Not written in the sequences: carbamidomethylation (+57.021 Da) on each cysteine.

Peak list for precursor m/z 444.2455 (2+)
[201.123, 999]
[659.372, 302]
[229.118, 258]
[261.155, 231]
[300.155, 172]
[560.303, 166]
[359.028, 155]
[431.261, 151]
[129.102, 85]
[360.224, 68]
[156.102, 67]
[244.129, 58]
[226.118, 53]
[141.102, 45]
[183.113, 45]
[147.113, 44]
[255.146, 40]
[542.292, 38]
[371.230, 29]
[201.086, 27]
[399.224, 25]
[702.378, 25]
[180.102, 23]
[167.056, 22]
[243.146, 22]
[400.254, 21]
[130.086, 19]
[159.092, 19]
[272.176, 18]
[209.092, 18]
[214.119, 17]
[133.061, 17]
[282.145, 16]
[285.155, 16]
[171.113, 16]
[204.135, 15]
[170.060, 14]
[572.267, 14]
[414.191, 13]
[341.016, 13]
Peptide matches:
#1 DIVEAVNK [99%]
Chemical formula: C38H66N10O14; Mass error: +0.5 ppm; Precursor neutral mass: 886.476 Da; Stretches of unproven order: D1-I2
Peak labels:
- 147.11: y1
- 261.16: y2
- 360.22: y3
- 431.26: y4
- 560.30: y5
- 659.37: y6
- 229.12: b2
- 129.10: y1-H2O
- 130.09: y1-NH3
- 243.15: y2-H2O
- 244.13: y2-NH3
- 542.29: y5-H2O
- 201.12: a2
- 171.11: int AV
- 201.09: int EA
- 214.12: int VN
- 282.15: int VEA-H2O
- 285.16: int AVN
- 300.16: int VEA
- 399.22: int VEAV

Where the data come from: Protease for the digest: trypsin. How were the spectra acquired? On Q Exactive HF, using HCD.